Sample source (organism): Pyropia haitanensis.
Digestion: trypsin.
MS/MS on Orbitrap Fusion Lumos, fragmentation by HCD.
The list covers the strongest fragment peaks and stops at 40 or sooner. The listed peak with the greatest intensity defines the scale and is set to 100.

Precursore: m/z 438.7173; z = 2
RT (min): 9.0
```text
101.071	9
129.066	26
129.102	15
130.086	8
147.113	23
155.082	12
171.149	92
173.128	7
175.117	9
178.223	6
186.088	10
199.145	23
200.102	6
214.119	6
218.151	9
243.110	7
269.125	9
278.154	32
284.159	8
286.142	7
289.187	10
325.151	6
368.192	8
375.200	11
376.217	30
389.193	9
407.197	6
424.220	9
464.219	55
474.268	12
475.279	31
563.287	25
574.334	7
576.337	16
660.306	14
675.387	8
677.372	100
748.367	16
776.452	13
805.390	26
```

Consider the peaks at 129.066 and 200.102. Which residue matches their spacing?
Gap of 71.036 observed, consistent with residue mass 71.037 for alanine (A).

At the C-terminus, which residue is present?
K (lysine).

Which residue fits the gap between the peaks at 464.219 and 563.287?
Gap 99.068: valine (V), residue mass 99.068.

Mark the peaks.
{"a2": 101.071, "b2": 129.066, "y1-18": 129.102, "y1-17": 130.086, "y1": 147.113, "b3": 200.102, "internal GAN": 243.110, "y2": 278.154, "internal VGE": 286.142, "y3": 407.197, "y4": 464.219, "y5": 563.287, "y6-17": 660.306, "y7": 748.367, "y8": 805.390}

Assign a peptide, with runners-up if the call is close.
AGANVGEMK - 99%